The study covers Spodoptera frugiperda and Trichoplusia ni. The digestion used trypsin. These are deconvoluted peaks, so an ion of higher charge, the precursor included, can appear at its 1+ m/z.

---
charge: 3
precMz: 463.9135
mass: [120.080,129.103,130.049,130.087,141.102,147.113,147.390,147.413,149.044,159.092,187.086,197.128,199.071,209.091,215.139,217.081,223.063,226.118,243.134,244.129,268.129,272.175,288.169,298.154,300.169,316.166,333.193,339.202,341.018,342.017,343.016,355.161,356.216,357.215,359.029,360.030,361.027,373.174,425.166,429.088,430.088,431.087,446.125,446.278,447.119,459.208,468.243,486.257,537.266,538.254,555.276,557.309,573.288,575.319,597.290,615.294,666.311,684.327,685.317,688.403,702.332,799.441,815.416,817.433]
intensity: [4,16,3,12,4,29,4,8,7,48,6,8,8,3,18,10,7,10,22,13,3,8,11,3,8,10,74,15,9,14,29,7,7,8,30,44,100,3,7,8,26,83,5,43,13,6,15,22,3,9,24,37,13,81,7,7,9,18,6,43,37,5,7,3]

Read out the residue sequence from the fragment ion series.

The precursor m/z of 463.9135 at charge 3+ translates to a neutral mass of 1388.719 Da.

Reading from the C-terminal end, the y series starts at water plus a proton (19.018):
y1 147.113: +128.095 = K
y2 333.193: +186.080 = W
y3 446.278: +113.085 = L/I
y4 575.319: +129.041 = E
y5 688.403: +113.084 = L/I
Last y ion to whole peptide (MH+): 701.32 = a gap (residues unknown)

Reading from the N-terminal end, the b series starts at a proton (1.007):
b2 244.129: +243.122 = a gap, perhaps D + K, or R + S
b3 357.215: +113.086 = L/I
b4 486.257: +129.042 = E
b5 573.288: +87.031 = S
b6 702.332: +129.044 = E
b7 815.416: +113.084 = L/I

So far the sequence reads [243.122 Da]LESELELWK, with masses in place of the unread parts. Each L may be isoleucine.

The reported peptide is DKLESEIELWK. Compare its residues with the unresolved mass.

243.122: DK, 243.122 by calculation
Peptide mass: 1388.719 Da (calculated).

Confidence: 99%
Ions assigned: 147.113 y1 | 333.193 y2 | 446.278 y3 | 575.319 y4 | 688.403 y5 | 244.129 b2 | 357.215 b3 | 486.257 b4 | 573.288 b5 | 702.332 b6 | 815.416 b7 | 129.103 y1-H2O | 130.087 y1-NH3 | 316.166 y2-NH3 | 557.309 y4-H2O | 799.441 y6-H2O | 226.118 b2-H2O | 339.202 b3-H2O | 468.243 b4-H2O | 555.276 b5-H2O | 684.327 b6-H2O | 199.071 internal ES-H2O | 215.139 internal LE-CO | 217.081 internal ES | 243.134 internal LE | 272.175 internal LW-CO | 300.169 internal LW | 356.216 internal IEL | 459.208 internal LESE | 159.092 W immonium